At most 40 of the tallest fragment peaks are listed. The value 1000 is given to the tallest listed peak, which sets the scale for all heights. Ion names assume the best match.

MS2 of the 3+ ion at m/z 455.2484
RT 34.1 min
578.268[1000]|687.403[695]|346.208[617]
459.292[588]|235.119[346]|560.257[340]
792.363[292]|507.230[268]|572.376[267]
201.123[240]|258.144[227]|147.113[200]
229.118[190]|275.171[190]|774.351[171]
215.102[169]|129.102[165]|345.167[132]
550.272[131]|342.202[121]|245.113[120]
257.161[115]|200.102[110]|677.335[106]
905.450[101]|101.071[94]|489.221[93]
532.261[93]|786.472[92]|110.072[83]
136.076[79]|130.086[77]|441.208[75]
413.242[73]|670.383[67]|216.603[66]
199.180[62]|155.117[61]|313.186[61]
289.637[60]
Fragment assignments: 147.113 is y1, 275.171 is y2, 346.208 is y3, 459.292 is y4, 572.376 is y5, 687.403 is y6, 786.472 is y7, 235.119 is b2, 507.230 is b5, 578.268 is b6, 289.637 is b6++, 677.335 is b7, 792.363 is b8, 905.450 is b9, 129.102 is y1-H2O, 130.086 is y1-NH3, 257.161 is y2-H2O, 258.144 is y2-NH3, 670.383 is y6-NH3, 345.167 is b3-H2O, 216.603 is b4-H2O++, 489.221 is b5-H2O, 245.113 is b5-H2O++, 560.257 is b6-H2O, 774.351 is b8-H2O, 550.272 is a6, 200.102 is int. AQ, 201.123 is int. DL-CO, 215.102 is int. VD, 229.118 is int. DL, 313.186 is int. LAQ, 342.202 is int. DLL, 413.242 is int. DLLA, 441.208 is int. PQSGA, 101.071 is immonium Q, 110.072 is immonium H
Best match: HPQSGAVDLLAQK
How sure: 0.99
Mods: none
Elemental formula: C59H98N18O19
Calculated monoisotopic mass: 1362.7256 Da
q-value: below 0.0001
Protein: Aspartate carbamoyltransferase catalytic subunit (pyrB, A1B548)
Organism: Paracoccus denitrificans
Order taken from the database: H1-P2, Q3-G5

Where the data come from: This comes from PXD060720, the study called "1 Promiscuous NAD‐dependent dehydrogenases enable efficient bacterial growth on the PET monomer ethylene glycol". The sample analysed here came from Paracoccus denitrificans SD1. Proteolytic enzyme: trypsin. Spectra were acquired by HCD fragmentation; the instrument was Orbitrap Exploris 480.